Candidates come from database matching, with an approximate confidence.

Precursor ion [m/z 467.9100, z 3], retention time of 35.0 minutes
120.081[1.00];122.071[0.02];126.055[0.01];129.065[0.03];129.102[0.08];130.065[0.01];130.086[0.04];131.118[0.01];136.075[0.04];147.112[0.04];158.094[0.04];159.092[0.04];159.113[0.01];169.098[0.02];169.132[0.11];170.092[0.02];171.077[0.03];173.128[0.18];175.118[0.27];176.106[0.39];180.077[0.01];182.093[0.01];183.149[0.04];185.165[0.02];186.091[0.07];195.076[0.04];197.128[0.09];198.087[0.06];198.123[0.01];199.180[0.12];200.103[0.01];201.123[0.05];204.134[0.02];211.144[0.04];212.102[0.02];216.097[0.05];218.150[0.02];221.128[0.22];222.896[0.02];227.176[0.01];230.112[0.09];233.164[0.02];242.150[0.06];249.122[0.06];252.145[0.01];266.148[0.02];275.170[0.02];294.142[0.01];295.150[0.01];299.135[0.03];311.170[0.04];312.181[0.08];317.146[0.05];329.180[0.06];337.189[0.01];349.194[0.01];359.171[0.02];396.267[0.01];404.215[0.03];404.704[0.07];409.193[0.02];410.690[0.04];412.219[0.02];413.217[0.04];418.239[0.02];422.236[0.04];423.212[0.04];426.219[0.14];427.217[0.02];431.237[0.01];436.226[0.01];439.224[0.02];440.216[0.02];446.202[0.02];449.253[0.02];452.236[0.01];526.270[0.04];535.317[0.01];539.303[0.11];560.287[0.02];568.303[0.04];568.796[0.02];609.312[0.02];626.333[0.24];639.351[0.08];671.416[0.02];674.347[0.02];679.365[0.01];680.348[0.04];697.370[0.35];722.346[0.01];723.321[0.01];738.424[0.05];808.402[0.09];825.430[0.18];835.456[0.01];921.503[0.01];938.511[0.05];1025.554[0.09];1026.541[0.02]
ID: FTQSLQASLNHR
Chance of being right: 99%
Elemental formula: C60H96N20O19
Theoretical neutral mass: 1400.7161 Da
Error: -5.6 ppm
Explained intensity: 65%
Bond coverage: 10 of 11
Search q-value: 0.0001
Organism: Mus musculus
Order not fixed by the main ion series: F1-T2
Ions assigned:
Imm-F 120.081
y6 697.370
y1 175.118
y5 626.333
a2 221.128
int(SL-CO) 173.128
y7 825.430
y3 426.219
y4 539.303
y9 1025.554
y7-NH3 808.402
int(TQ) 230.112
y2 312.181
y7-NH3^2 404.704
int(QS-H2O) 198.087
int(LQ) 242.150
int(QSL) 329.180
b2 249.122
y8 938.511
int(QS) 216.097
int(TQS) 317.146
int(SL) 201.123
int(QSL-H2O) 311.170
y10-H2O^2 568.303
y1-NH3 158.094
y6-NH3 680.348
y7^2 413.217
int(TQS-H2O) 299.135
y7-H2O^2 404.215
int(TQ-H2O) 212.102
b3-H2O 359.171
b4-H2O 446.202
y10-NH3^2 568.796
y3-NH3 409.193
y5-NH3 609.312
y2-NH3 295.150
y6^2 349.194
int(QA) 200.103
y6-H2O 679.365

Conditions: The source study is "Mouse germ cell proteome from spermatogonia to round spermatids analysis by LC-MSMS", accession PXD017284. In terms of species, the sample is from Mus musculus. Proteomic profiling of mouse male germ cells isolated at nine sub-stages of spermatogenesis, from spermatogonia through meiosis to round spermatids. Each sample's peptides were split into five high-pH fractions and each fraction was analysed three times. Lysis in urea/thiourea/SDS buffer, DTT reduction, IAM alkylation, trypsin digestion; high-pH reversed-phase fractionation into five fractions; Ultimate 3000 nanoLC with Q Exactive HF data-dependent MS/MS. Experimental condition: material: male germ cells; fraction: fraction 5. Digestion: trypsin. For these measurements the instrument was Q Exactive HF and fragmentation was done by HCD.